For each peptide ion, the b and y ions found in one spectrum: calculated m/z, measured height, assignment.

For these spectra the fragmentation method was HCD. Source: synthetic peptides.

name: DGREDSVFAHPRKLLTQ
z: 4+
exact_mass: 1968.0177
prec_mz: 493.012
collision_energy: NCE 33
mz: [147.076, 248.124, 287.117, 329.157, 330.633, 361.208, 404.240, 428.274, 437.263, 458.199, 496.804, 532.322, 573.226, 574.641, 599.664, 605.856, 608.323, 618.671, 655.391, 660.258, 698.907, 759.327, 855.541, 977.432, 992.600]
y: [41, 12, 2, 3, 7, 1, 6, 5, 1, 7, 24, 27, 20, 2, 5, 100, 5, 3, 10, 52, 3, 10, 15, 2, 1]
label: ["y1", "y2", "b5²⁺", "b3", "b6²⁺", "y3", "y10³⁺", "y7²⁺", "y11³⁺", "b4", "y8²⁺", "y9²⁺", "b5", "b15³⁺", "y15³⁺", "y10²⁺", "b16³⁺", "y16³⁺", "y11²⁺", "b6", "y12²⁺", "b7", "y7", "b9", "y8"]

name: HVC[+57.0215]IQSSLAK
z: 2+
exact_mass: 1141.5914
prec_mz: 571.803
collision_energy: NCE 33
mz: [147.113, 218.150, 237.135, 319.658, 331.234, 363.174, 397.165, 418.266, 503.273, 505.298, 510.249, 633.357, 638.308, 725.340, 746.441, 812.372, 906.471, 925.456, 996.493, 1005.540]
y: [46, 32, 91, 12, 6, 2, 7, 8, 1, 12, 12, 11, 13, 6, 14, 18, 100, 12, 12, 36]
label: ["y1", "y2", "b2", "b5²⁺", "y3", "b6²⁺", "b3", "y4", "y9²⁺", "y5", "b4", "y6", "b5", "b6", "y7", "b7", "y8", "b8", "b9", "y9"]

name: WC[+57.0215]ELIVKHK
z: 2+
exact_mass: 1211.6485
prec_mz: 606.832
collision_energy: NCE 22
mz: [147.113, 284.172, 347.117, 412.267, 476.160, 511.335, 513.792, 533.779, 624.419, 702.328, 737.503, 801.396, 866.546, 929.491, 1026.576]
y: [45, 48, 64, 12, 34, 30, 27, 7, 27, 23, 35, 23, 100, 8, 23]
label: ["y1", "y2", "b2", "y3", "b3", "y4", "y8²⁺", "b8²⁺", "y5", "b5", "y6", "b6", "y7", "b7", "y8"]

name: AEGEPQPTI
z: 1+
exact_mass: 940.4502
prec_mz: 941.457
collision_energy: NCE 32
mz: [201.087, 233.150, 258.108, 330.202, 387.151, 458.261, 484.204, 555.314, 612.262, 810.363]
y: [9, 11, 8, 100, 19, 4, 5, 42, 22, 2]
label: ["b2", "y2", "b3", "y3", "b4", "y4", "b5", "y5", "b6", "b8"]

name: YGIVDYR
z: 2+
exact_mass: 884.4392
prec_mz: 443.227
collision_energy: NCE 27
mz: [175.119, 221.092, 333.184, 334.176, 338.182, 453.209, 548.271, 552.278, 665.362, 722.383]
y: [4, 33, 7, 15, 100, 32, 1, 70, 31, 83]
label: ["y1", "b2", "y5²⁺", "b3", "y2", "y3", "b5", "y4", "y5", "y6"]

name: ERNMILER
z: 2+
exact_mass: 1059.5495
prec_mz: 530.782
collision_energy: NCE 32
mz: [175.119, 286.151, 304.162, 417.246, 466.261, 530.330, 644.318, 661.370, 757.403, 775.413, 886.445]
y: [67, 13, 13, 27, 100, 27, 20, 13, 27, 40, 47]
label: ["y1", "b2", "y2", "y3", "y7²⁺", "y4", "b5", "y5", "b6", "y6", "b7"]

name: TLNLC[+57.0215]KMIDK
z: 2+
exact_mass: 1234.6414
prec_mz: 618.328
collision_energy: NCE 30
mz: [147.113, 215.139, 262.140, 329.182, 375.224, 442.266, 454.241, 487.762, 506.264, 511.262, 567.804, 602.297, 634.359, 730.392, 794.390, 861.432, 907.474, 974.516, 1021.517, 1089.543]
y: [48, 59, 48, 34, 10, 6, 8, 5, 18, 70, 24, 4, 15, 4, 58, 17, 39, 19, 100, 20]
label: ["y1", "b2", "y2", "b3", "y3", "b4", "y7²⁺", "b8²⁺", "y4", "y8²⁺", "y9²⁺", "b5", "y5", "b6", "y6", "b7", "y7", "b8", "y8", "b9"]

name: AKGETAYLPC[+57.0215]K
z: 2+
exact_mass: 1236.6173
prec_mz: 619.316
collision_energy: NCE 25
mz: [147.113, 200.139, 257.161, 307.143, 386.203, 404.196, 487.251, 517.280, 558.288, 583.797, 680.344, 721.352, 751.381, 834.436, 852.428, 931.488, 981.471, 1038.492, 1091.519]
y: [9, 52, 3, 9, 12, 100, 7, 20, 9, 33, 17, 11, 16, 46, 27, 2, 8, 92, 8]
label: ["y1", "b2", "b3", "y2", "b4", "y3", "b5", "y4", "b6", "y10²⁺", "y5", "b7", "y6", "b8", "y7", "b9", "y8", "y9", "b10"]

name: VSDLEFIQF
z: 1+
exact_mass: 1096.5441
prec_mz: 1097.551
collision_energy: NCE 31
mz: [187.108, 294.145, 302.135, 407.229, 415.219, 544.261, 691.330, 804.414]
y: [9, 48, 82, 21, 32, 87, 100, 9]
label: ["b2", "y2", "b3", "y3", "b4", "b5", "b6", "b7"]

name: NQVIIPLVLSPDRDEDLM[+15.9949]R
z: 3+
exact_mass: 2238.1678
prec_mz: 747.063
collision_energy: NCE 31
mz: [175.119, 243.109, 342.177, 435.238, 455.261, 475.722, 550.265, 568.345, 581.761, 625.278, 679.308, 681.820, 731.354, 787.896, 836.422, 892.964, 949.506, 999.040]
y: [9, 100, 66, 15, 16, 4, 2, 2, 1, 3, 4, 2, 4, 3, 76, 30, 54, 37]
label: ["y1", "b2", "b3", "y3", "b4", "y7²⁺", "y4", "b5", "y9²⁺", "y10²⁺", "y5", "y11²⁺", "y12²⁺", "y13²⁺", "y14²⁺", "y15²⁺", "y16²⁺", "y17²⁺"]

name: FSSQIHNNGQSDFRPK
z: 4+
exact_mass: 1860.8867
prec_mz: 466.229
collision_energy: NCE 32
mz: [147.113, 235.108, 244.166, 274.171, 331.685, 375.201, 400.267, 433.878, 439.230, 464.717, 467.741, 493.228, 524.762, 543.269, 547.335, 563.282, 572.280, 581.784, 650.313, 662.362, 706.855, 749.394, 770.884, 814.384, 877.453, 934.474, 1048.517, 1162.560, 1299.619]
y: [12, 23, 20, 49, 6, 18, 16, 1, 2, 2, 6, 3, 2, 6, 100, 2, 7, 7, 33, 40, 16, 90, 5, 4, 8, 9, 3, 6, 1]
label: ["y1", "b2", "y2", "y4²⁺", "y5²⁺", "y6²⁺", "y3", "y11³⁺", "y7²⁺", "b8²⁺", "y8²⁺", "b9²⁺", "y9²⁺", "y14³⁺", "y4", "b5", "y15³⁺", "y10²⁺", "y11²⁺", "y5", "y12²⁺", "y6", "y13²⁺", "b7", "y7", "y8", "y9", "y10", "y11"]

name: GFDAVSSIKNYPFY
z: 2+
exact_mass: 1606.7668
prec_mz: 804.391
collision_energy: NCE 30
mz: [182.081, 205.097, 320.124, 329.150, 391.161, 426.202, 490.230, 589.266, 640.320, 775.880, 831.404, 944.488, 1019.516, 1031.520, 1118.552, 1182.579, 1217.620]
y: [38, 26, 100, 20, 60, 87, 15, 18, 9, 14, 30, 15, 14, 25, 45, 40, 13]
label: ["y1", "b2", "b3", "y2", "b4", "y3", "b5", "y4", "b12²⁺", "y13²⁺", "y6", "y7", "b10", "y8", "y9", "b11", "y10"]

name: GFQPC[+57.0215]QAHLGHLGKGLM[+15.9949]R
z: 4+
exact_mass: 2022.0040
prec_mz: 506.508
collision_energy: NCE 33
mz: [175.119, 205.097, 333.156, 339.192, 395.734, 435.238, 464.263, 492.260, 492.774, 531.942, 549.316, 564.292, 617.846, 620.355, 653.364, 677.376, 717.393, 790.460, 797.409, 927.519, 984.541]
y: [10, 35, 7, 3, 14, 10, 10, 19, 11, 15, 15, 100, 24, 6, 18, 43, 12, 17, 33, 3, 10]
label: ["y1", "b2", "b3", "y6²⁺", "y7²⁺", "y3", "y8²⁺", "y4", "y9²⁺", "y14³⁺", "y10²⁺", "y15³⁺", "y11²⁺", "y5", "y12²⁺", "y6", "y13²⁺", "y7", "y14²⁺", "y8", "y9"]

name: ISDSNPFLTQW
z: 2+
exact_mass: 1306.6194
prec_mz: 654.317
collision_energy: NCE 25
mz: [201.123, 205.097, 333.156, 403.182, 434.203, 517.225, 547.287, 614.278, 694.356, 761.346, 791.409, 874.430, 905.452, 975.478, 1103.537]
y: [19, 100, 35, 3, 49, 35, 15, 11, 7, 42, 80, 47, 5, 16, 42]
label: ["b2", "y1", "y2", "b4", "y3", "b5", "y4", "b6", "y5", "b7", "y6", "b8", "y7", "b9", "b10"]